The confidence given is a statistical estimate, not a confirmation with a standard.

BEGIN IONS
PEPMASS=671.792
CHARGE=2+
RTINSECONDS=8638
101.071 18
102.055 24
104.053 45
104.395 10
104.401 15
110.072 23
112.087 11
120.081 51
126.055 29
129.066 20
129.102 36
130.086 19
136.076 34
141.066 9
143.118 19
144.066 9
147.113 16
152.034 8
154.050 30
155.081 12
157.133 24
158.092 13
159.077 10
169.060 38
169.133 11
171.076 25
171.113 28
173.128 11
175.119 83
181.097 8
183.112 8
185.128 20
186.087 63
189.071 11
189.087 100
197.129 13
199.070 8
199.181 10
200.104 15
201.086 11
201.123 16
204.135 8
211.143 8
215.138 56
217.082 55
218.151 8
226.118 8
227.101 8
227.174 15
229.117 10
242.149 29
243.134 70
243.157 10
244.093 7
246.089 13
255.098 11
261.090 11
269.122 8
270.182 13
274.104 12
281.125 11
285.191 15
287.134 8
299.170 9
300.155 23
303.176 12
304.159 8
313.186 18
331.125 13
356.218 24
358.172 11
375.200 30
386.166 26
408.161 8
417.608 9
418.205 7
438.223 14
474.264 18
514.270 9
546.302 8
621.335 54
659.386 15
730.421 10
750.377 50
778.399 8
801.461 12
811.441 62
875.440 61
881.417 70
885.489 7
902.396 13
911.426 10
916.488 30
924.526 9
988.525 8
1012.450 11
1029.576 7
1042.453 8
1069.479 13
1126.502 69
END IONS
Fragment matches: y1 at 175.119, y2 at 304.159, y3 at 375.200, y4 at 474.264, y5 at 621.335, y6 at 750.377, y7 at 881.417, y8 at 1012.450, y9 at 1069.479, y10 at 1126.502, b2 at 217.082, b3 at 274.104, b4 at 331.125, y1-NH3 at 158.092, y2-NH3 at 287.134, y3-NH3 at 358.172, b2-H2O at 199.070, a2 at 189.087, int(EGG) at 244.093, int(GGM) at 246.089, int(VAE) at 300.155, int(MEF) at 408.161, imm(E) at 102.055, imm(M) at 104.053, imm(R-NH3) at 112.087, imm(F) at 120.081
Hits:
#1 SEGGMMEFVAER - 99%
Modified residues: none
Theoretical neutral mass: 1341.5693 Da
Explained intensity: 38%
Bonds covered: 10 of 11
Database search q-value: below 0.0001
From protein: DNA-directed RNA polymerase subunit beta (rpoB, Q7WRD9)

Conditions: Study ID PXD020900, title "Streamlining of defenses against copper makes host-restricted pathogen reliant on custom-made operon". organism=Bordetella bronchiseptica. Protease for the digest: trypsin. Acquired on Q Exactive.